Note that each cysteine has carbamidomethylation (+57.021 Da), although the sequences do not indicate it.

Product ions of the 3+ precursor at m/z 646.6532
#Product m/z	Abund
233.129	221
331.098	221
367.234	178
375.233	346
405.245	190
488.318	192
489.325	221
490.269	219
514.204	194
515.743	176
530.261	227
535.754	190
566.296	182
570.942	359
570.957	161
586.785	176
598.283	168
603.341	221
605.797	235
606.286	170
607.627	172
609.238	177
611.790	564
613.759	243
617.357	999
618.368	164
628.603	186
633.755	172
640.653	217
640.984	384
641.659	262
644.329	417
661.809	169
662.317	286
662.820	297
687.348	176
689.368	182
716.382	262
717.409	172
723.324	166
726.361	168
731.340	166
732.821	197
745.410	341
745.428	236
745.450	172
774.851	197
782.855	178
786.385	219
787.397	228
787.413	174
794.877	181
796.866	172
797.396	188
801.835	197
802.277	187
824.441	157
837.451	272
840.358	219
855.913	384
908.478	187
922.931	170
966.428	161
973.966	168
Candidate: VQHLHTPGCYQELLSR
Probability: 0.99
Mods: only the fixed ones | Chemical formula: C84H132N26O25S | Monoisotopic mass: 1936.9578 Da | Cleavages seen: 9 of 15 | Protein: TBC1 domain family member 2A (TBC1D2, Q9BYX2) | Protein positions: 643-658 | Observed mass: 1936.938 Da
Peak identities: y3 375.233; y4 488.318; y5 617.357; y6 745.428; y7 908.478; y10++ 611.790; y11++ 662.317; y13++ 787.397; y14++ 855.913; b6 716.382; b9++ 515.743; parent-H2O+++ 640.653; parent-NH3+++ 640.984; y11++ 13C 662.820

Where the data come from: The biological source of the sample is Homo sapiens. Experimental condition: material: esophagogastric junction tissue. Digestion: trypsin. Mass spectrometer: autoflex.